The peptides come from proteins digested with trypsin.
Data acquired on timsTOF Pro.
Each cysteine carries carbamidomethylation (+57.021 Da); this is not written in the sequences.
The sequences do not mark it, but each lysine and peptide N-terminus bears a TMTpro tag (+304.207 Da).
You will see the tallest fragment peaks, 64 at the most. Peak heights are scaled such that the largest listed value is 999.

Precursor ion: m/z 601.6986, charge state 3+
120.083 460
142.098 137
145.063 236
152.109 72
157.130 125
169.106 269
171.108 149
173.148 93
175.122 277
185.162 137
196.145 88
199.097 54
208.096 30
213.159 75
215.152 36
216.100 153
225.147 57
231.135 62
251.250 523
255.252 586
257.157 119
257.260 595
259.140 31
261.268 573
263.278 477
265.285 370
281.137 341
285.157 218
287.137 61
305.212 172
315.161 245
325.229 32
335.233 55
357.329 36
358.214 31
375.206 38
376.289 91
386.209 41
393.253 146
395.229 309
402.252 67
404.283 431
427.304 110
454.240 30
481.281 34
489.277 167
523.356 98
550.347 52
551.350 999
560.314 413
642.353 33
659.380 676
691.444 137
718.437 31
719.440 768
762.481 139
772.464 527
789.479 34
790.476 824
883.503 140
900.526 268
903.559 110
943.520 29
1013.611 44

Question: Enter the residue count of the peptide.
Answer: 15 residues in total.

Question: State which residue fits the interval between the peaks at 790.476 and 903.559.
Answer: The separation is 113.083, consistent with leucine or isoleucine (L/I) at residue mass 113.084.

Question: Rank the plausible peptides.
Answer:
#1 VFPAALQLVASGAVR: 0.99

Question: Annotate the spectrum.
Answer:
489.277	y5
560.314	y6
659.380	y7
772.464	y8
900.526	y9
1013.611	y10
404.283	b1
551.350	b2
719.440	b4
790.476	b5
903.559	b6
257.157	y2-NH3
642.353	y7-NH3
883.503	y9-NH3
376.289	a1
523.356	a2
691.444	a4
762.481	a5
213.159	LV internal
287.137	ASGA internal
120.083	immonium F
305.212	cleaved tag

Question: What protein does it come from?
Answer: Trifunctional purine biosynthetic protein adenosine-3 (Gart, G3GT56), residues 983 to 997.

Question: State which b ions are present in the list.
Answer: b1, b2, b4, b5 and b6.

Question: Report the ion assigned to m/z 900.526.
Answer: The ion y9 accounts for m/z 900.526: the last 9 residues (QLVASGAVR), charge 1+.